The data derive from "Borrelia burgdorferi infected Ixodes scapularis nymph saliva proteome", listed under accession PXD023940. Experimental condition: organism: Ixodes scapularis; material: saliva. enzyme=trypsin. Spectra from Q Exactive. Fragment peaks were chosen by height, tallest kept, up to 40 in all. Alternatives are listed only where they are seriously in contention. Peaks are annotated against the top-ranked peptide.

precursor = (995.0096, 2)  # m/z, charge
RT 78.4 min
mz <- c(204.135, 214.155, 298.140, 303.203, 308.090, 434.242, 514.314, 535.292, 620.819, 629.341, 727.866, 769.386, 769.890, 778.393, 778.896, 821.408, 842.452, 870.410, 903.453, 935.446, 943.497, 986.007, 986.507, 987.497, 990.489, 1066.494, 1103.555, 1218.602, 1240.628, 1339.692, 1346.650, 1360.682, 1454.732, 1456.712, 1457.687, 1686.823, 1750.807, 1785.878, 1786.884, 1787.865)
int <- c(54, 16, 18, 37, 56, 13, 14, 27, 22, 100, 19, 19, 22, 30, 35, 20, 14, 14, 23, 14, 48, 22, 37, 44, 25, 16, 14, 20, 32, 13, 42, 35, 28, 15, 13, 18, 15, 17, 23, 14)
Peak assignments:
| m/z | ion |
|---|---|
| 204.135 | y2 |
| 303.203 | y3 |
| 434.242 | y4 |
| 535.292 | y5 |
| 1360.682 | y14 |
| 514.314 | b4 |
| 629.341 | b5 |
| 842.452 | b8 |
| 943.497 | b9 |
| 1240.628 | b12 |
| 620.819 | b12^2 |
| 1339.692 | b13 |
| 1454.732 | b14 |
| 727.866 | b14^2 |
| 778.393 | b15^2 |
| 1686.823 | b16 |
| 1785.878 | b17 |
| 1457.687 | y15-H2O |
| 769.386 | b15-H2O^2 |
| 769.890 | b15-NH3^2 |
| 986.007 | precursor-H2O^2 |
| 986.507 | precursor-NH3^2 |
| 298.140 | int(PAE) |
| 778.896 | b15^2 iso1 |
| 1786.884 | b17 iso1 |
Top candidate: RPFLN(deam)GGVTPAEVDTMVGK - secure
Modified residues: deamidation on N5 | Formula: C87H141N23O28S | Calculated monoisotopic mass: 1988.0037 Da | Explained intensity: 67% | Cleavages seen: 10 of 18 | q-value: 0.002 | Observed mass: 1988.005 Da